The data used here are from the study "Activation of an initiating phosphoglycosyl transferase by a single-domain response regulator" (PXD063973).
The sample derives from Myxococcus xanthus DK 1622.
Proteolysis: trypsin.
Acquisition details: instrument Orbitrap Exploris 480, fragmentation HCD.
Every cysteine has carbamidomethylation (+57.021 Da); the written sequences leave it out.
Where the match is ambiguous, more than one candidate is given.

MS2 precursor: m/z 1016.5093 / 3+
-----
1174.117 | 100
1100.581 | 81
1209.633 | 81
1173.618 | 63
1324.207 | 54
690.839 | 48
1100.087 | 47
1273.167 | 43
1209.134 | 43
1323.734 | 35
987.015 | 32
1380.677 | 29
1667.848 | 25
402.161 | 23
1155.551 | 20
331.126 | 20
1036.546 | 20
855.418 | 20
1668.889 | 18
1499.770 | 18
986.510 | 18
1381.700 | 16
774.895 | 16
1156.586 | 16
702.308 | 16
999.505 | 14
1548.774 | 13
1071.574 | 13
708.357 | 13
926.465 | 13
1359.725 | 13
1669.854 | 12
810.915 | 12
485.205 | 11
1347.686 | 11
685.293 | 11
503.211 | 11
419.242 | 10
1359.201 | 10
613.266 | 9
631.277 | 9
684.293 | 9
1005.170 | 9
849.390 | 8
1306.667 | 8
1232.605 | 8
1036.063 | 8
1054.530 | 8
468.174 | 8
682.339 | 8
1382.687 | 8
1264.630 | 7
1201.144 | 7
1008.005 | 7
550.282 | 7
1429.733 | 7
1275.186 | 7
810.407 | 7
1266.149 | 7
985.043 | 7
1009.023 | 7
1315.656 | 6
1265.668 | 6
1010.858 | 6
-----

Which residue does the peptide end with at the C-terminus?
Arginine, i.e. R.

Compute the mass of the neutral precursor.
It is 3046.506 Da, since (m/z − 1.00728) × 3 gives that value.

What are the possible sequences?
TDNATQAFGAVRPVAPAPQTQAFGTMPFR [almost certain, 99%]

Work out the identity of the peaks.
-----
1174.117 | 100 y22(2+) isotope
1100.581 | 81 y21(2+) isotope
1209.633 | 81 y23(2+) isotope
1173.618 | 63 y22(2+)
1324.207 | 54 unassigned
690.839 | 48 y12(2+)
1100.087 | 47 y21(2+)
1273.167 | 43 y24(2+)
1209.134 | 43 y23(2+)
1323.734 | 35 unassigned
987.015 | 32 y18(2+) isotope
1380.677 | 29 y12
1667.848 | 25 b17
402.161 | 23 b4
1155.551 | 20 y10
331.126 | 20 b3
1036.546 | 20 unassigned
855.418 | 20 y7
1668.889 | 18 unassigned
1499.770 | 18 b15
986.510 | 18 y18(2+)
1381.700 | 16 unassigned
774.895 | 16 y14(2+)
1156.586 | 16 unassigned
702.308 | 16 b7
999.505 | 14 unassigned
1548.774 | 13 y14
1071.574 | 13 y20(2+)
708.357 | 13 y6
926.465 | 13 y8
1359.725 | 13 unassigned
1669.854 | 12 unassigned
810.915 | 12 y15(2+) isotope
485.205 | 11 b5-H2O
1347.686 | 11 unassigned
685.293 | 11 unassigned
503.211 | 11 b5
419.242 | 10 y3
1359.201 | 10 y26(2+)
613.266 | 9 b6-H2O
631.277 | 9 b6
684.293 | 9 b7-H2O
1005.170 | 9 unassigned
849.390 | 8 b8
1306.667 | 8 unassigned
1232.605 | 8 b12
1036.063 | 8 y19(2+)
1054.530 | 8 y9
468.174 | 8 unassigned
682.339 | 8 y12-NH3(2+)
1382.687 | 8 unassigned
1264.630 | 7 y24-NH3(2+)
1201.144 | 7 unassigned
1008.005 | 7 unassigned
550.282 | 7 y4
1429.733 | 7 unassigned
1275.186 | 7 unassigned
810.407 | 7 y15(2+)
1266.149 | 7 unassigned
985.043 | 7 unassigned
1009.023 | 7 unassigned
1315.656 | 6 unassigned
1265.668 | 6 unassigned
1010.858 | 6 unassigned
-----